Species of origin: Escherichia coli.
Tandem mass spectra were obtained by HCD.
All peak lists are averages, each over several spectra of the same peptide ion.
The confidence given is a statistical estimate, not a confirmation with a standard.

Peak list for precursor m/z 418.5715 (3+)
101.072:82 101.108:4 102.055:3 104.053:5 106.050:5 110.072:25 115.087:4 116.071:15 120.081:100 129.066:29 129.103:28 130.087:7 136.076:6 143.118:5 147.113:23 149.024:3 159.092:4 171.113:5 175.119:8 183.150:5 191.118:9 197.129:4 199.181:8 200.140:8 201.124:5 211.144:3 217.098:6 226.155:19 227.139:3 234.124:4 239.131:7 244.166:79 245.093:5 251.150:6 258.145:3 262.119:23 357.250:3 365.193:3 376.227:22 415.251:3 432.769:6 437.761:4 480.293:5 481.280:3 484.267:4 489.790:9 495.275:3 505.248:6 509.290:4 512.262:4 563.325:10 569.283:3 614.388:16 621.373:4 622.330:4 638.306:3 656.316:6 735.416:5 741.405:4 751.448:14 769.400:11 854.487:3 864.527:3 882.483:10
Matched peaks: 101.072 [a2+]; 101.108 [K immonium]; 110.072 [H immonium]; 120.081 [F immonium]; 129.066 [b2+]; 129.103 [y1-H2O+]; 130.087 [y1-NH3+]; 147.113 [y1+]; 183.150 [internal LP-CO]; 201.124 [internal SL]; 211.144 [internal LP]; 226.155 [y2-H2O+]; 227.139 [y2-NH3+]; 234.124 [internal FN-CO]; 244.166 [y2+]; 251.150 [internal LH]; 258.145 [internal GSL]; 262.119 [internal FN]; 357.250 [y3+]; 365.193 [internal NLH]; 376.227 [y7++]; 432.769 [y8++]; 481.280 [y9-NH3++]; 489.790 [y9++]; 512.262 [internal FNLH]; 563.325 [y10++]; 614.388 [y6+]; 751.448 [y7+]; 864.527 [y8+]
Leading candidate: GAFNLHGSLLPK
Estimated probability: 99%
Modified residues: none
Formula: C58H92N16O15
Protein's organism: Escherichia coli